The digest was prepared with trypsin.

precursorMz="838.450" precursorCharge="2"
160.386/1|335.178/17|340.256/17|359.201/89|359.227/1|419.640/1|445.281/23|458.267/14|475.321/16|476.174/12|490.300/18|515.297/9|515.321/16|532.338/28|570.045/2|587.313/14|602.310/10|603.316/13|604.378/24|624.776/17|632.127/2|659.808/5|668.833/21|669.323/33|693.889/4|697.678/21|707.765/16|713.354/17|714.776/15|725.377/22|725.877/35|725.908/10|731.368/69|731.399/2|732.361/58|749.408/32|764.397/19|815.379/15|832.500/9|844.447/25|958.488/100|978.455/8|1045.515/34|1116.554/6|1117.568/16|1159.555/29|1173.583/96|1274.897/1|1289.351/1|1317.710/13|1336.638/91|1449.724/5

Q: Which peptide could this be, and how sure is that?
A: LLIYGASNLESGVPSR, high, 99%

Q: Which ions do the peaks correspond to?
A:
- 958.488: y9
- 1173.583: y12
- 1336.638: y13
- 359.201: y3
- 731.368: y7
- 725.877: y14²⁺ M+1
- 1045.515: y10
- 844.447: y8
- 725.377: y14²⁺
- 668.833: y13²⁺
- 713.354: y7-H2O
- 340.256: b3
- 458.267: y4
- 1317.710: b13
- 515.297: y5
- 1116.554: y11
- 659.808: y13-H2O²⁺
- 1449.724: y14

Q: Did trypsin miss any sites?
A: None present.

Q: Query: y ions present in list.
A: y3, y4, y5, y7, y8, y9, y10, y11, y12, y13 and y14.

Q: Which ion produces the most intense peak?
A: m/z 958.488 = y9; the last 9 residues (NLESGVPSR), charge 1+.